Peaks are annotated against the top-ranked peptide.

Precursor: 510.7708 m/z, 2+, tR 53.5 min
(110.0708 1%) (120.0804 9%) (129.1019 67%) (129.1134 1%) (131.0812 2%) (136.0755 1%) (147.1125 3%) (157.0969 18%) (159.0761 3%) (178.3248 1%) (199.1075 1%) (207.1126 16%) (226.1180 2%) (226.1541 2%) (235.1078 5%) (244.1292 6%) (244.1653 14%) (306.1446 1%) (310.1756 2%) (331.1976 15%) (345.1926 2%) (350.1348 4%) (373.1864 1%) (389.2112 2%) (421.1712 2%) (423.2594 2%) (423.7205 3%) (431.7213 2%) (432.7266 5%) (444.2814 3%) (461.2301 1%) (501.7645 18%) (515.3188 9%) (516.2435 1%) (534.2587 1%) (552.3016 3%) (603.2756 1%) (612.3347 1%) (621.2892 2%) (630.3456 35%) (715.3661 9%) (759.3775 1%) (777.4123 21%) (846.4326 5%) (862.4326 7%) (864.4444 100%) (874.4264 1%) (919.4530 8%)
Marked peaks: 147.1125 = y1 +K, 244.1653 = y2 +P, 331.1976 = y3 +S, 444.2814 = y4 +L, 515.3188 = y5 +A, 630.3456 = y6 +D, 777.4123 = y7 +F, 389.2112 = y7 2+, 864.4444 = y8 +S, 432.7266 = y8 2+, 157.0969 = b2 +GV, 244.1292 = b3 +S, 874.4264 = b9, 226.1541 = y2-H2O, 612.3347 = y6-H2O, 846.4326 = y8-H2O, 423.7205 = y8-H2O 2+, 226.1180 = b3-H2O, 373.1864 = b4-H2O, 129.1019 = a2, 501.7645 = precursor-H2O 2+, 207.1126 = int SF-CO, 235.1078 = int SF, 350.1348 = int SFD, 421.1712 = int SFDA, 120.0804 = Imm-F
Best candidate: GVSFDALSPK
Reliability: 0.99
Modified residues: none; Elemental formula: C46H73N11O15; Precursor neutral mass: 1019.527 Da; Order not fixed by the main ion series: G1-V2
Probable co-eluting peptide: TGFYELYK (2+), giving 159.0761 = b2, 306.1446 = b3, 310.1756 = y2, 423.2594 = y3, 552.3016 = y4, 715.3661 = y5, 862.4326 = y6, 919.4530 = y7

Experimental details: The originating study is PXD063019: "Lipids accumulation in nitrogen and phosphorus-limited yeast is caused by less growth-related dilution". The study covers Yarrowia lipolytica and Rhodotorula toruloides. Recorded for this sample: strain: IFO0880; material: cells; method: label-free data-dependent acquisition, Orbitrap Fusion Lumos. Proteolysis: trypsin. The fragments were produced by HCD.